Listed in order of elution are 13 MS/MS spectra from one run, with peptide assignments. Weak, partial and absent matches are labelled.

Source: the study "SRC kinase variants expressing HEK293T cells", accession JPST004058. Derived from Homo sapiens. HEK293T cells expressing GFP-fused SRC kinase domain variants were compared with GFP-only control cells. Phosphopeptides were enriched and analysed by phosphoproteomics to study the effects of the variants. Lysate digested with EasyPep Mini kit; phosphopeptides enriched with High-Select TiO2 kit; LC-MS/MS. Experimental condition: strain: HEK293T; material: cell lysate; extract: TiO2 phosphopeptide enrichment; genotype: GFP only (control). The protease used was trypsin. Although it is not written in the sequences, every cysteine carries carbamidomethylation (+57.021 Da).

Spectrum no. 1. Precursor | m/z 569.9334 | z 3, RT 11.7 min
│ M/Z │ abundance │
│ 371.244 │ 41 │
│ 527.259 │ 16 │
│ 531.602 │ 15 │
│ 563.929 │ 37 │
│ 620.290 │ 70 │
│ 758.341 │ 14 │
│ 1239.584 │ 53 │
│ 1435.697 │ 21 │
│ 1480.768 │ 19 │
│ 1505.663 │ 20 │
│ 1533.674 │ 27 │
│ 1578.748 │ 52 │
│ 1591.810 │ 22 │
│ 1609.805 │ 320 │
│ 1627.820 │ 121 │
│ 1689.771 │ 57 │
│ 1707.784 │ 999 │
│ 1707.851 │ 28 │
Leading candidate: EREPEAASSRGS(+79.97)PVR [possible]; else EREPEAASS(+79.97)RGSPVR [unlikely]; else EREPEAAS(+79.97)SRGSPVR [unlikely]
The doubt is over which residue is modified.
Measured neutral mass: 1706.778 Da
Marked peaks (top candidate): 371.244 y3, 1578.748 y14, 1533.674 b14, 1480.768 y14-H3PO4, 1239.584 b12-H3PO4, 620.290 b12-H3PO4²⁺, 1435.697 b14-H3PO4, 758.341 b14-H2O²⁺, 563.929 parent-H2O³⁺, 1707.784 parent

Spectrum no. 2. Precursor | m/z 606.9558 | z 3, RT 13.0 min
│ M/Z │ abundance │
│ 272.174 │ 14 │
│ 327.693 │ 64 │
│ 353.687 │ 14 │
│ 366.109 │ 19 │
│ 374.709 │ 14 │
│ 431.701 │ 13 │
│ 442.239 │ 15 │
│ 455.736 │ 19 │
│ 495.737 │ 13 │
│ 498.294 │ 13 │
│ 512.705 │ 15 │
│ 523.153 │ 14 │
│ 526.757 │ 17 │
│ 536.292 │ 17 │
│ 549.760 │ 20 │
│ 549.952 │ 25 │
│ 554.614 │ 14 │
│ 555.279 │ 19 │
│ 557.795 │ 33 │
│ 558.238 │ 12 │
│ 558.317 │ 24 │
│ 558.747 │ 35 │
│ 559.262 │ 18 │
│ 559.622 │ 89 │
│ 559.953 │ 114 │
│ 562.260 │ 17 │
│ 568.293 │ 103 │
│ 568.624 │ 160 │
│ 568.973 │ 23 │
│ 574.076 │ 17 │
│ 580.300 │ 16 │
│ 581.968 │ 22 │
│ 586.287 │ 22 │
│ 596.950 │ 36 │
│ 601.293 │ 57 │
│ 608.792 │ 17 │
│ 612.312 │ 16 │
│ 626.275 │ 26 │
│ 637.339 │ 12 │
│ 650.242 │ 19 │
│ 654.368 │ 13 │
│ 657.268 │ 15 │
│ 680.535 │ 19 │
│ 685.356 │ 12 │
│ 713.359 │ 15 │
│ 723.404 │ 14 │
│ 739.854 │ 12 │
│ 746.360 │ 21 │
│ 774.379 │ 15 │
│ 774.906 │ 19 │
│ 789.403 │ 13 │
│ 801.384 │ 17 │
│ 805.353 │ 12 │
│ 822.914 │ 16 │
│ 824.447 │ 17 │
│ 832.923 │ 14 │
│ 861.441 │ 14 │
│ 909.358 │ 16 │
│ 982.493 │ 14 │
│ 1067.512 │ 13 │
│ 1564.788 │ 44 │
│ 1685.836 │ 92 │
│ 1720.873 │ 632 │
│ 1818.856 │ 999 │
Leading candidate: RPAEATSSPTS(+79.97)PERPR [likely]; else RPAEATSS(+79.97)PTSPERPR [unlikely]; else RPAEATSSPT(+79.97)SPERPR [unlikely]
The doubt is over which residue is modified.
Organism: Homo sapiens | Measured neutral mass: 1817.846 Da
Marked peaks (top candidate): 272.174 y2, 654.368 y5, 327.693 y5²⁺, 713.359 b7, 637.339 y5-NH3, 723.404 y6-H3PO4, 824.447 y7-H3PO4, 1564.788 y15-H3PO4, 1067.512 b11-H3PO4, 1818.856 parent

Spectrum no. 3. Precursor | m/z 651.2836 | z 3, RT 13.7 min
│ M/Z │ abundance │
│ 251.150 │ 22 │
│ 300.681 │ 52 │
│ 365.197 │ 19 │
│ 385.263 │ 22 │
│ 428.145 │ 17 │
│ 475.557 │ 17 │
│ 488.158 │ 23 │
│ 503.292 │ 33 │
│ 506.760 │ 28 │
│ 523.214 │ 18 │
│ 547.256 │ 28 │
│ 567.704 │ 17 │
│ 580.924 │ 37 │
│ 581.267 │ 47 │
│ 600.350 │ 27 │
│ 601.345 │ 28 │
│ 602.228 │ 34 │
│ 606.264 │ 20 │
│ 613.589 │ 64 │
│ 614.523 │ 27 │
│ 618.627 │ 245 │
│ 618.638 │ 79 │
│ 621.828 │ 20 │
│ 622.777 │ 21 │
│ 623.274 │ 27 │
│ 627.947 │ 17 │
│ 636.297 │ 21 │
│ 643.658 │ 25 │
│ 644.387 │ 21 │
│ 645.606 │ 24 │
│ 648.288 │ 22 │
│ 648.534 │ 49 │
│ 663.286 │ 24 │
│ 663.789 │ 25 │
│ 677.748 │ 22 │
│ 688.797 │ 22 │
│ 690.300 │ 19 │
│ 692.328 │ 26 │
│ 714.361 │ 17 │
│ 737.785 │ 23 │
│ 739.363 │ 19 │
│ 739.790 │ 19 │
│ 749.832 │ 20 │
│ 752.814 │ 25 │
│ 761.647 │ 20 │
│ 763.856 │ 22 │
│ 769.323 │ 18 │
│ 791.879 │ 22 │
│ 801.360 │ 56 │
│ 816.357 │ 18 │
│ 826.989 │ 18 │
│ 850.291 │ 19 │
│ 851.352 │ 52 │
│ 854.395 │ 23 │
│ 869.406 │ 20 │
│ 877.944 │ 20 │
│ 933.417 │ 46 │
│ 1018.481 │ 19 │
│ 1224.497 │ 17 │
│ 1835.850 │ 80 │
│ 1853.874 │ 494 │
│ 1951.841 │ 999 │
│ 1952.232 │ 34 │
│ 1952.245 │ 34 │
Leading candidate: IHVQSSSDS(+79.97)SDEPAEKR [unlikely]; else IHVQSSSDSS(+79.97)DEPAEKR [unlikely]; else IHVQS(+79.97)SSDSSDEPAEKR [unlikely]; else IHVQSSS(+79.97)DSSDEPAEKR [unlikely]
The doubt is over which residue is modified.
Organism: Homo sapiens | Measured neutral mass: 1950.829 Da
Marked peaks (top candidate): 503.292 y4, 600.350 y5, 300.681 y5²⁺, 365.197 y6²⁺, 737.785 y13²⁺, 851.352 y15²⁺, 613.589 y16³⁺, 251.150 b2, 739.363 b7, 854.395 b8, 688.797 y13-H3PO4²⁺, 752.814 y14-H3PO4²⁺, 618.627 parent-H3PO4³⁺, 645.606 parent-NH3³⁺, 1951.841 parent

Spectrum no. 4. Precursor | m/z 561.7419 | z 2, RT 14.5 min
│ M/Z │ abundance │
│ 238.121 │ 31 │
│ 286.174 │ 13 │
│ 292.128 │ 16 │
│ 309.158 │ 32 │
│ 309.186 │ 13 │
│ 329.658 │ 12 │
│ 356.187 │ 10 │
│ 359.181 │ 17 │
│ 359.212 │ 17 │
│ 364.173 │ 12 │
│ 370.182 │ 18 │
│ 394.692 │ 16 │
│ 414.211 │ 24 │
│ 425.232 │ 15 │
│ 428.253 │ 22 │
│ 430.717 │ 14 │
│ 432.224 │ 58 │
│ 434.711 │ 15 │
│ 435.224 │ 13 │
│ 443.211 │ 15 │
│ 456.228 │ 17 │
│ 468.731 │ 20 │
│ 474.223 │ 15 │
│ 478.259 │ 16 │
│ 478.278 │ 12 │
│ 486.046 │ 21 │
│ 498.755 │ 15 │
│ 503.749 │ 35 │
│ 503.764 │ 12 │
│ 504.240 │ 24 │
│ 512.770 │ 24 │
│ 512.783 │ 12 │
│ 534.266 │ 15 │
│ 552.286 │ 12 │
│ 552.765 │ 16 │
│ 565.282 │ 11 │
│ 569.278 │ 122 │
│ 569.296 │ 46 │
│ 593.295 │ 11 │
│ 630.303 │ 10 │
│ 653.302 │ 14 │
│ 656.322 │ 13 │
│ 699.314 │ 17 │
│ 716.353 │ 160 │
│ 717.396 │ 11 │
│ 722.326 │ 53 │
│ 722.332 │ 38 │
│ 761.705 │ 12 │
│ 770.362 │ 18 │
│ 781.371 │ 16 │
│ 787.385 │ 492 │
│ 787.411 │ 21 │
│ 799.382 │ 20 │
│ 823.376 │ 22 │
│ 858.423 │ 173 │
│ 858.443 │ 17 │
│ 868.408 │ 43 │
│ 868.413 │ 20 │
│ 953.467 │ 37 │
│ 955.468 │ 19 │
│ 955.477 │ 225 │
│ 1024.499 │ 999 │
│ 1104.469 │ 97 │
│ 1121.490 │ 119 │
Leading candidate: S(+79.97)PAAFHEQR [confident]
Monoisotopic mass: 1121.4655 Da | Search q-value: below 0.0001 | Organism: Homo sapiens | Measured neutral mass: 1121.469 Da
Marked peaks: 432.224 y3, 569.278 y4, 716.353 y5, 787.385 y6, 858.423 y7, 955.477 y8, 414.211 y3-H2O, 699.314 y5-NH3, 770.362 y6-NH3, 238.121 b3-H3PO4, 309.158 b4-H3PO4, 456.228 b5-H3PO4, 722.326 b7-H3PO4, 653.302 internal PAAFHE

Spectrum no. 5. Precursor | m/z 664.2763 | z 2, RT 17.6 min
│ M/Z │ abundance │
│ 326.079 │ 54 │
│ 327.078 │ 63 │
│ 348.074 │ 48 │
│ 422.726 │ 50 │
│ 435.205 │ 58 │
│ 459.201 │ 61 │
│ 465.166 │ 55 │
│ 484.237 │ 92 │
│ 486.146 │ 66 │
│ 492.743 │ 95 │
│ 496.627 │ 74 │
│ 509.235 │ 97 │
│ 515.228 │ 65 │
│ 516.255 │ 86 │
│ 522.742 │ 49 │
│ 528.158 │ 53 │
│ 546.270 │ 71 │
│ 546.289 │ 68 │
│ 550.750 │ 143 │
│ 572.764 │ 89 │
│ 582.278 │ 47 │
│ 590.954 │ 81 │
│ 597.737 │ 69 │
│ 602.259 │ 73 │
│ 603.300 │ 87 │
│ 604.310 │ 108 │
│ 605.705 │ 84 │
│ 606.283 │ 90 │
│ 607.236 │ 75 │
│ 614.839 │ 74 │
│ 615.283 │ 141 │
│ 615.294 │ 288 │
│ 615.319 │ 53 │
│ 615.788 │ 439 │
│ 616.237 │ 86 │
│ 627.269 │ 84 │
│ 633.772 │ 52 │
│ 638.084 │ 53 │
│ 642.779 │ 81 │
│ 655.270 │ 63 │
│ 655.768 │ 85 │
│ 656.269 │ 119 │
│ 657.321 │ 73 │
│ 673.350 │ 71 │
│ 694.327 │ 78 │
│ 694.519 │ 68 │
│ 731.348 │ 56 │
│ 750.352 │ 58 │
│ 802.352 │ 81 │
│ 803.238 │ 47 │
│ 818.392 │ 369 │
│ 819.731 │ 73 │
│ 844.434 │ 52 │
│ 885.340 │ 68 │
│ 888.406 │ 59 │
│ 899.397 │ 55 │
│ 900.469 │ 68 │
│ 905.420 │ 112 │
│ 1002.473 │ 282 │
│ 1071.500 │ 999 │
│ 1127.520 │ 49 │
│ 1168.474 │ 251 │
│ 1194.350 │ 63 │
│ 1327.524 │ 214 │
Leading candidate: SAS(+79.97)PSSQGWQGR [likely]; else S(+79.97)ASPSSQGWQGR [unlikely]
The doubt is over which residue is modified.
Organism: Homo sapiens | Measured neutral mass: 1326.538 Da
Marked peaks (top candidate): 546.270 y4, 603.300 y5, 731.348 y6, 818.392 y7, 905.420 y8, 1002.473 y9, 326.079 b3, 888.406 y8-NH3, 492.743 y9-H2O²⁺, 1071.500 y10-H3PO4, 627.269 b7-H3PO4, 615.283 parent-H3PO4²⁺, 655.270 parent-H2O²⁺, 655.768 parent-NH3²⁺, 459.201 internal SQGW, 656.269 parent-NH3²⁺ isotope

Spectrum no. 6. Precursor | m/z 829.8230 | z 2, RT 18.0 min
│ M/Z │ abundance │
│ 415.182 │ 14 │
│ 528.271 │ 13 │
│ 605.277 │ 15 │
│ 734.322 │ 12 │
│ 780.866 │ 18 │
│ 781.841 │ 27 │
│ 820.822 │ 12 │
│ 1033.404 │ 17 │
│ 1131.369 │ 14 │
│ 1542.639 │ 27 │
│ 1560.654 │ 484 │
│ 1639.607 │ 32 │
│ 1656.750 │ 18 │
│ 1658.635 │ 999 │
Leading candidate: HDGRESFES(+79.97)EEEK [possible]; else HDGRES(+79.97)FESEEEK [unlikely]
The doubt is over which residue is modified.
Measured neutral mass: 1657.631 Da
Marked peaks (top candidate): 415.182 b7²⁺, 820.822 parent-H2O²⁺, 1658.635 parent

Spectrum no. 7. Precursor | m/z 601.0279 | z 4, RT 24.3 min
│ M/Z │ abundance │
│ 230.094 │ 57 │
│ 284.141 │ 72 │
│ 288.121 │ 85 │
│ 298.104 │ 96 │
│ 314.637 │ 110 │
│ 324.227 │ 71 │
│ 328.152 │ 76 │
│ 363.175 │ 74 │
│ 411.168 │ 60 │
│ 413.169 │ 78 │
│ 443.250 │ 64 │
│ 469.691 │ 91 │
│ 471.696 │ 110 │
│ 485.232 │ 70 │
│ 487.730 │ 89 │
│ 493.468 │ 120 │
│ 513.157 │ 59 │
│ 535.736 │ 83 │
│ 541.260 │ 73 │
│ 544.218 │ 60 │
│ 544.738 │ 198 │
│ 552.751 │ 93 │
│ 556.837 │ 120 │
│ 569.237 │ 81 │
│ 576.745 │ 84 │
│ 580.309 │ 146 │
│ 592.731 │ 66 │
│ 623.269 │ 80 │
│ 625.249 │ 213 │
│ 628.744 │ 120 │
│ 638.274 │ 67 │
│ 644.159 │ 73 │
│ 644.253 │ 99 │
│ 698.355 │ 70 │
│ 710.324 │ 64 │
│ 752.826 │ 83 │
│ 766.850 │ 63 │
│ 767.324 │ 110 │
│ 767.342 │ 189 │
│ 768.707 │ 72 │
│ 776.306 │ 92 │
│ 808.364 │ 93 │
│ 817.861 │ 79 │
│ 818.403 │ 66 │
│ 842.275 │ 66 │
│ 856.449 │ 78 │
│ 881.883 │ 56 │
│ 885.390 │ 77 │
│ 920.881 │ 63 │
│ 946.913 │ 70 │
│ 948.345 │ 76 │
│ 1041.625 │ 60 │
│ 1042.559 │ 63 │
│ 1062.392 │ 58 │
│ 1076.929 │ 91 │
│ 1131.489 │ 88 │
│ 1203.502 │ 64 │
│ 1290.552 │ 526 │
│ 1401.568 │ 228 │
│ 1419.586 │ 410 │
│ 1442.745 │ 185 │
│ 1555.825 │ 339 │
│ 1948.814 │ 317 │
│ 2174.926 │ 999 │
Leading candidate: LLPEGEETLESDDEKDEHTSK [probable]
Monoisotopic mass: 2400.0816 Da | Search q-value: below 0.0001 | Organism: Homo sapiens | Measured neutral mass: 2400.082 Da
Marked peaks: 544.738 y9²⁺, 1203.502 y10, 1290.552 y11, 1419.586 y12, 766.850 y13²⁺, 881.883 y15²⁺, 1948.814 y17, 2174.926 y19, 324.227 b3, 535.736 y9-H2O²⁺, 1401.568 y12-H2O, 808.364 y14-H2O²⁺, 413.169 internal PEGE

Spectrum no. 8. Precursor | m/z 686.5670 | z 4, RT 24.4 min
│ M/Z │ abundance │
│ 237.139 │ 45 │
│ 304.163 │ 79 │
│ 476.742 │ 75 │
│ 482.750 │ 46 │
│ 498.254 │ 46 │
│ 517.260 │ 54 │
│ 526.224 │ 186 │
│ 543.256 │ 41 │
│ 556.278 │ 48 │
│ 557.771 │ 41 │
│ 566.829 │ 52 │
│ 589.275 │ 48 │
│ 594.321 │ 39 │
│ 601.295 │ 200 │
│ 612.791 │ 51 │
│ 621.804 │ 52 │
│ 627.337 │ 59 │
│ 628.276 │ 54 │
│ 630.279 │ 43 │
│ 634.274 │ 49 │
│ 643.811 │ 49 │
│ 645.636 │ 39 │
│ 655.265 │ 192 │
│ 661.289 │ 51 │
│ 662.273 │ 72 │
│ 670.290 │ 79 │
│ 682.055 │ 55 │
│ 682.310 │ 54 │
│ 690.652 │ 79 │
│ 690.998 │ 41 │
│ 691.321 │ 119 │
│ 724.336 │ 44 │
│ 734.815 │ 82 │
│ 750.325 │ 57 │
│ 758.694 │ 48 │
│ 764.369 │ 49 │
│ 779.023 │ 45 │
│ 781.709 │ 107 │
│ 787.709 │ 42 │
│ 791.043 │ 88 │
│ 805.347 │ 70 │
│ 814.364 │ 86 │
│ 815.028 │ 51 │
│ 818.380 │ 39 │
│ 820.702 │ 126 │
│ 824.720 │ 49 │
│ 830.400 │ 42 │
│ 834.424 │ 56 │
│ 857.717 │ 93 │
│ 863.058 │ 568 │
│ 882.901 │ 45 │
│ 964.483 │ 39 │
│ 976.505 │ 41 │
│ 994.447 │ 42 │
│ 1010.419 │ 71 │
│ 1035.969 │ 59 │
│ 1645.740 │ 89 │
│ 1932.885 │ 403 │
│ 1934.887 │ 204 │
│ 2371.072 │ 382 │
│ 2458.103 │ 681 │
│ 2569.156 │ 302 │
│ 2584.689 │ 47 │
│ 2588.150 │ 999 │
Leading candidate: GVESSDVHPAPTVQQMSS(+79.97)PKPAEER [likely]; else GVESSDVHPAPTVQQMS(+79.97)SPKPAEER [unlikely]
The doubt is over which residue is modified.
Organism: Homo sapiens | Measured neutral mass: 2742.239 Da
Marked peaks (top candidate): 304.163 y2, 601.295 y5, 670.290 y11²⁺, 882.901 y15²⁺, 1932.885 y17, 690.652 y18³⁺, 2371.072 y21, 791.043 y21³⁺, 2458.103 y22, 863.058 y23³⁺, 589.275 b12²⁺, 2569.156 b24, 661.289 y11-H2O²⁺, 1645.740 b16-H2O, 682.055 parent-H2O⁴⁺, 682.310 parent-NH3⁴⁺, 594.321 internal PAPTVQ

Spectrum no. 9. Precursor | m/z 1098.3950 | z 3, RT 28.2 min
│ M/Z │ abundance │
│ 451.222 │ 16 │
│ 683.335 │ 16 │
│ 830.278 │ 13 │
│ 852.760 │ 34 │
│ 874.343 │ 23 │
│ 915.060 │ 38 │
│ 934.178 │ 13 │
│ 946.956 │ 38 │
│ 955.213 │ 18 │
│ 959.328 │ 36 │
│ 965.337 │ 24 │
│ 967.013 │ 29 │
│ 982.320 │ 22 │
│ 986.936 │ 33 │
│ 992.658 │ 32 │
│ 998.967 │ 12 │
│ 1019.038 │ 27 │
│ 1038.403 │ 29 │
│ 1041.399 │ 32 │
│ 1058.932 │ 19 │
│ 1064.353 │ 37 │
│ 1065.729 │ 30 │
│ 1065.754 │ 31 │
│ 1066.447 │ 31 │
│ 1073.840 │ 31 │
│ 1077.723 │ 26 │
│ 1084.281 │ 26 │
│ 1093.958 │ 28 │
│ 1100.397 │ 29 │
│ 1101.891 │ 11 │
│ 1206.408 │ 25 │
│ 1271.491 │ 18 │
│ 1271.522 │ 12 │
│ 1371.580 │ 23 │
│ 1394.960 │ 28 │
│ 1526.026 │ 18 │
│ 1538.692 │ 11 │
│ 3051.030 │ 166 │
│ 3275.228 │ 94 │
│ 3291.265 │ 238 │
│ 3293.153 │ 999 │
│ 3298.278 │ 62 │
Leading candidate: EIPEDVDM(+15.99)EEEKES(+79.97)EDSDEENDFT(+79.97)EK [unlikely]; else EIPEDVDM(+15.99)EEEKESEDS(+79.97)DEENDFT(+79.97)EK [unlikely]
The doubt is over which residue is modified.
Measured neutral mass: 3292.163 Da
Marked peaks (top candidate): 1206.408 y9, 852.760 y13²⁺, 3051.030 y24, 1526.026 y24²⁺, 683.335 b6, 1101.891 b18²⁺, 451.222 b4-H2O, 1065.729 parent-H3PO4³⁺, 3293.153 parent

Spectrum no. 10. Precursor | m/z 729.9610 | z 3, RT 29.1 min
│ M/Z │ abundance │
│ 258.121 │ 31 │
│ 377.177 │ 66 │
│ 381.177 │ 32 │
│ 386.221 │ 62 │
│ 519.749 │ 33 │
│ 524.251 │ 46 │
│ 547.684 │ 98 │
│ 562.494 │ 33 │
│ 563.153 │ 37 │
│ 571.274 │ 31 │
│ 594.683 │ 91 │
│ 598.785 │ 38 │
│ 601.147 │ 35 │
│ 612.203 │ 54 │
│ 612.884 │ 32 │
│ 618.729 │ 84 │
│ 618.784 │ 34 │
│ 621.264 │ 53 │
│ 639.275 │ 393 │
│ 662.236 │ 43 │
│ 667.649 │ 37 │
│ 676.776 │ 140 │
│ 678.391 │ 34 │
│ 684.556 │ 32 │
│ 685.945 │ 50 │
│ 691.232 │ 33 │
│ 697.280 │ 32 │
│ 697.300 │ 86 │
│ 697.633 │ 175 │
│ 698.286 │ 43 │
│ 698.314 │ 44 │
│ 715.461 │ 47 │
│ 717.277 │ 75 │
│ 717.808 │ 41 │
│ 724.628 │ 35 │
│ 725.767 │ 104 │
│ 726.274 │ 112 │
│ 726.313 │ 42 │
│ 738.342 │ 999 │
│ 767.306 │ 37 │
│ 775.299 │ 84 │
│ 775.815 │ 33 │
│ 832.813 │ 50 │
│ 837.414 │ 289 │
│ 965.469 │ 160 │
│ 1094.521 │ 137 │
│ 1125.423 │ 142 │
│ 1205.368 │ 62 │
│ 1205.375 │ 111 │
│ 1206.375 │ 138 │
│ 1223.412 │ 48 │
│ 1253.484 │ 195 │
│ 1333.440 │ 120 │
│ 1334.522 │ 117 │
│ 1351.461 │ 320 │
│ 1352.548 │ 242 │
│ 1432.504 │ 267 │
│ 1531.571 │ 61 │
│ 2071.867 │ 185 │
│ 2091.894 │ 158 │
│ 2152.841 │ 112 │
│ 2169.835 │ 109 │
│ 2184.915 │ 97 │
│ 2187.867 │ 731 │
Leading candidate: QTRS(+79.97)SGS(+79.97)ETEQVVDFSDR [possible]; else QTRSS(+79.97)GS(+79.97)ETEQVVDFSDR [unlikely]; else QTRS(+79.97)S(+79.97)GSETEQVVDFSDR [unlikely]; else QT(+79.97)RSSGS(+79.97)ETEQVVDFSDR [unlikely]
The doubt is over which residue is modified.
Organism: Homo sapiens | Measured neutral mass: 2186.861 Da
Marked peaks (top candidate): 377.177 y3, 524.251 y4, 639.275 y5, 738.342 y6, 837.414 y7, 965.469 y8, 1094.521 y9, 386.221 b3, 697.280 b6, 547.684 b9²⁺, 1223.412 b10, 612.203 b10²⁺, 1351.461 b11, 725.767 b12²⁺, 775.299 b13²⁺, 832.813 b14²⁺, 621.264 y5-H2O, 1125.423 b10-H3PO4, 1205.375 b10-H2O, 1206.375 b10-NH3, 1253.484 b11-H3PO4, 1333.440 b11-H2O, 1352.548 b12-H3PO4, 1432.504 b12-H2O, 676.776 b12-H3PO4²⁺, 1531.571 b13-H2O, 726.313 b13-H3PO4²⁺, 697.300 parent-H3PO4³⁺, 2187.867 parent, 697.633 parent-H3PO4³⁺ isotope, 726.274 b12²⁺ isotope

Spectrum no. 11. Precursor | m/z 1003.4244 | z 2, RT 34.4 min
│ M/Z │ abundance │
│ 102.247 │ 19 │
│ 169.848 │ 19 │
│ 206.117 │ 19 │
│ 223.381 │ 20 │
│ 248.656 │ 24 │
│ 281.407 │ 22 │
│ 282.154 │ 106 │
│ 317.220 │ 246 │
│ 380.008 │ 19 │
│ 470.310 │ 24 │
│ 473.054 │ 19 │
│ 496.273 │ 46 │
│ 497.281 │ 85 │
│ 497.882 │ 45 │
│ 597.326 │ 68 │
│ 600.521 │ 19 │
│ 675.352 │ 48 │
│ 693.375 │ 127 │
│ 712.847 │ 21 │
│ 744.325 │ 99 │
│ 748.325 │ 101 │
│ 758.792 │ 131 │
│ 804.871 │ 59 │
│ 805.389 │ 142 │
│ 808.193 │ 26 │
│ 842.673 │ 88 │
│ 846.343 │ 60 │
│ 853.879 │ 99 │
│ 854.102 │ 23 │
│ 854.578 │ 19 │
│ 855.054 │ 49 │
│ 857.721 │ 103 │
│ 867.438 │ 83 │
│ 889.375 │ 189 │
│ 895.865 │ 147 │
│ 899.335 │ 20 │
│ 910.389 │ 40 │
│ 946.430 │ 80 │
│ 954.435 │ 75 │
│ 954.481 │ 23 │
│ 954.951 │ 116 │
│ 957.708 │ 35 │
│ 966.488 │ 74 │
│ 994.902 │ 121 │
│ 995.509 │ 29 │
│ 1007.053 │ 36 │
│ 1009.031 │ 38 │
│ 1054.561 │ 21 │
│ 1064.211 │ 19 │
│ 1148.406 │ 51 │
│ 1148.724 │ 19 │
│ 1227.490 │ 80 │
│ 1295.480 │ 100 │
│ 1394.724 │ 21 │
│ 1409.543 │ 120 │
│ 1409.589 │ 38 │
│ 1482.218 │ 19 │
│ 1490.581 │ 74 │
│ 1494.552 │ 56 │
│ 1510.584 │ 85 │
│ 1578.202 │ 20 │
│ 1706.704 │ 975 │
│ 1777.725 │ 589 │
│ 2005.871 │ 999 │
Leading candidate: EVAPVTNFSDS(+79.97)DDTMVAK [possible]; else EVAPVTNFS(+79.97)DSDDTMVAK [unlikely]; else EVAPVTNFSDSDDT(+79.97)MVAK [unlikely]
The doubt is over which residue is modified.
Organism: Homo sapiens | Measured neutral mass: 2004.834 Da
Marked peaks (top candidate): 317.220 y3, 1148.406 y10, 1295.480 y11, 1409.543 y12, 1510.584 y13, 1706.704 y15, 1777.725 y16, 889.375 y16²⁺, 496.273 b5, 597.326 b6, 1227.490 b11, 804.871 y15-H3PO4²⁺, 954.435 parent-H3PO4²⁺, 994.902 parent-NH3²⁺

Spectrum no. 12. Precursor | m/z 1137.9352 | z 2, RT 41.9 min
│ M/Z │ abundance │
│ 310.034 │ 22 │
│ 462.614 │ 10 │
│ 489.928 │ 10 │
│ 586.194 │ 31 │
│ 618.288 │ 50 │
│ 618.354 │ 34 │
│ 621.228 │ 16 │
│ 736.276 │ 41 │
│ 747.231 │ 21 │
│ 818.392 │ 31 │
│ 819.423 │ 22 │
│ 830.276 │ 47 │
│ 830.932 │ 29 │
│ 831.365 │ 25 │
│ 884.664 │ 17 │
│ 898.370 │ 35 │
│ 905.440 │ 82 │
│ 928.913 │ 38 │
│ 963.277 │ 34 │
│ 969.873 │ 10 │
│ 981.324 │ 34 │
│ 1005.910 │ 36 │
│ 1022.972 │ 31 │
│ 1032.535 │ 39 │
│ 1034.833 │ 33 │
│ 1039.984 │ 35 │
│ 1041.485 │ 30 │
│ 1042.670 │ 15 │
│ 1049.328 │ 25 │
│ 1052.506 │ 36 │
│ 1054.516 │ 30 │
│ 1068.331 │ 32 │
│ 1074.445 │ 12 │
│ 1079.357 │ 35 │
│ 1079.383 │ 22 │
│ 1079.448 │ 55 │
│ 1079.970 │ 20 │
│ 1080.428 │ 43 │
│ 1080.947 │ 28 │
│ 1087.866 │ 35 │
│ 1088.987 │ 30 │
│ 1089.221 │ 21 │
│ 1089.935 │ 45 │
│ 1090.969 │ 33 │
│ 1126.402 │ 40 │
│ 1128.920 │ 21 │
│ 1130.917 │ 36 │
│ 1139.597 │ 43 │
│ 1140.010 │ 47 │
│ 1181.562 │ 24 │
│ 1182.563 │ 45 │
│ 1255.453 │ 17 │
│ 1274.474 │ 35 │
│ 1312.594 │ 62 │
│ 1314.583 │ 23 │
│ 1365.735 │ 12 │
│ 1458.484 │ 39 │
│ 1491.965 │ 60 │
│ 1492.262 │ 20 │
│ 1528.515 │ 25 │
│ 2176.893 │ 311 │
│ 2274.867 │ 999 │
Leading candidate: S(+79.97)VASNQS(+79.97)EMEFSSLQDMPK [possible]; else S(+79.97)VAS(+79.97)NQSEMEFSSLQDMPK [unlikely]; else SVAS(+79.97)NQS(+79.97)EMEFSSLQDMPK [unlikely]
The doubt is over which residue is modified.
Organism: Homo sapiens | Measured neutral mass: 2273.856 Da
Marked peaks (top candidate): 618.288 y5, 818.392 y7, 905.440 y8, 1052.506 y9, 1181.562 y10, 1312.594 y11, 963.277 b8, 736.276 b7-H3PO4, 1128.920 parent-H2O²⁺, 2274.867 parent

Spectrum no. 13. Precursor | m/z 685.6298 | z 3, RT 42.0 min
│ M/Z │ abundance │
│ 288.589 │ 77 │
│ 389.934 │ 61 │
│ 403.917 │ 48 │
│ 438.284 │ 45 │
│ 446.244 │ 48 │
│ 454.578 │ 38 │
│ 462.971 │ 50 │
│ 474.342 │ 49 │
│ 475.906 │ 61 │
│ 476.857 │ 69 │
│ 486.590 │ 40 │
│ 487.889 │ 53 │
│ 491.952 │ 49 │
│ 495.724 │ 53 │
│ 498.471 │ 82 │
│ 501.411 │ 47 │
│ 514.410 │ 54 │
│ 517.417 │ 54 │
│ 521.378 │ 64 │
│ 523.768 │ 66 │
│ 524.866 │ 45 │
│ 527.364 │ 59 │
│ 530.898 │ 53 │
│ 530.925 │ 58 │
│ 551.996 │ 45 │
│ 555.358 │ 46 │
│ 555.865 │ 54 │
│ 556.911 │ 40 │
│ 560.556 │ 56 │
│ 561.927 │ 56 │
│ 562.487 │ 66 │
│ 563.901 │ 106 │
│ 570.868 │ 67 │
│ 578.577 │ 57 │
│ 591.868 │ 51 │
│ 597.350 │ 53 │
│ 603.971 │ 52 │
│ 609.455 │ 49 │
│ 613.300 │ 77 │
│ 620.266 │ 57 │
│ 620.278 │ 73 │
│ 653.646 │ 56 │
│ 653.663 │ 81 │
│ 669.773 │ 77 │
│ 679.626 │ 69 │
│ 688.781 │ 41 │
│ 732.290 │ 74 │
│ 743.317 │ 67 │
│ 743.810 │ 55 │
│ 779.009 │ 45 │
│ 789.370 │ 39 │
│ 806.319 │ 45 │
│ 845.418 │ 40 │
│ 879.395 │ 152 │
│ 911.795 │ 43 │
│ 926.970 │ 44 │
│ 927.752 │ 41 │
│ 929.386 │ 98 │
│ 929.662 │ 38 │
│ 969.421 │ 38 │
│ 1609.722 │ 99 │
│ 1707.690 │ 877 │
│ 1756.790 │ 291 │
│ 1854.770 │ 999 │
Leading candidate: TVFPFSYQES(+79.97)PPRS(+79.97)PR [possible]; else TVFPFSY(+79.97)QESPPRS(+79.97)PR [unlikely]; else TVFPFSY(+79.97)QES(+79.97)PPRSPR [unlikely]
The doubt is over which residue is modified.
Measured neutral mass: 2053.868 Da
Marked peaks (top candidate): 789.370 y6, 688.781 y10²⁺, 732.290 y11²⁺, 1707.690 y13, 1854.770 y14, 1609.722 y13-H3PO4, 1756.790 y14-H3PO4, 679.626 parent-H2O³⁺